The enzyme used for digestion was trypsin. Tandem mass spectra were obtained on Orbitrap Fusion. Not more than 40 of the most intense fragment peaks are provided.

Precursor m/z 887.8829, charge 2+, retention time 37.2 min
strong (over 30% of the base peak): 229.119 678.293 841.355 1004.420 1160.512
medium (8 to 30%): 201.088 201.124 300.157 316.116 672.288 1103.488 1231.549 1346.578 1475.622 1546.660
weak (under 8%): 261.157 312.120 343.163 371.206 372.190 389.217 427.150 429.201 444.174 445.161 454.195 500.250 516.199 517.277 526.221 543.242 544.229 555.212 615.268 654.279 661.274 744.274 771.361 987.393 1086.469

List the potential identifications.
VEAEDAGVYYC(+58.01)QQNK
ID confidence: near certain
Other possibilities: nothing close

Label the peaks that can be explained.
201.088 -> int(EA), 201.124 -> a2, 229.119 -> b2, 261.157 -> y2, 300.157 -> b3, 316.116 -> int(AED), 343.163 -> int(DAGV), 371.206 -> y3-18, 372.190 -> y3-17, 389.217 -> y3, 429.201 -> b4, 445.161 -> int(EAED), 500.250 -> y4-17, 517.277 -> y4, 526.221 -> b5-18, 544.229 -> b5, 615.268 -> b6, 654.279 -> b7-18, 672.288 -> b7, 678.293 -> y5, 771.361 -> b8, 841.355 -> y6, 987.393 -> y7-17, 1004.420 -> y7, 1086.469 -> y8-17, 1103.488 -> y8, 1160.512 -> y9, 1231.549 -> y10, 1346.578 -> y11, 1475.622 -> y12, 1546.660 -> y13

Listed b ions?
b2, b3, b4, b5, b6, b7 and b8.